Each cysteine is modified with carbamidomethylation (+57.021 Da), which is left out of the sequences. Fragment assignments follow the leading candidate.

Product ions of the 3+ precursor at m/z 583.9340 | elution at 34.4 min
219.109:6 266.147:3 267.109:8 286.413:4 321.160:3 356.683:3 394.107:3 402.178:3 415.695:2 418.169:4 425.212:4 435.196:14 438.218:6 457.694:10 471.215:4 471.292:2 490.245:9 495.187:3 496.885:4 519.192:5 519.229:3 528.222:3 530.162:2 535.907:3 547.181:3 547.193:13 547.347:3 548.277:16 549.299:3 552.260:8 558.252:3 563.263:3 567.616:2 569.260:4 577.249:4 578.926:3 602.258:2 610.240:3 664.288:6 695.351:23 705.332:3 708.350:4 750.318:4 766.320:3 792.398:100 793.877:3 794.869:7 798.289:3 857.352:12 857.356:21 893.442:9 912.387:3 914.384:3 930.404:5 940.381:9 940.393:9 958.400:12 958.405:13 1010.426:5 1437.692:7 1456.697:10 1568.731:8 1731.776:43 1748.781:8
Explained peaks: 435.196: y(3) +CQK, 548.277: y(4) +I, 695.351: y(5) +F, 792.398: y(6) +P, 893.442: y(7) +T, 793.877: y(13)^2+, 547.193: b(4), 857.356: b(7) +PVN, 958.405: b(8) +T, 528.222: b(9)^2+ +P, 418.169: y(3)-17, 438.218: y(7)-18^2+, 1437.692: y(12)-18, 1568.731: y(13)-18, 940.393: b(8)-18, 519.229: b(9)-18^2+, 930.404: a(8), 402.178: internal ICQ
Likeliest peptide: YMDHPVNTPFICQK
Match probability: 0.99
Also possible: -
Modified residues: only the fixed ones | Molecular formula: C78H116N20O22S2 | Theoretical neutral mass: 1748.8014 Da | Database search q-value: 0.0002 | Stretches of unproven order: M2-H4, P5-N7, C12-K14

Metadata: Proteolysis was carried out with trypsin.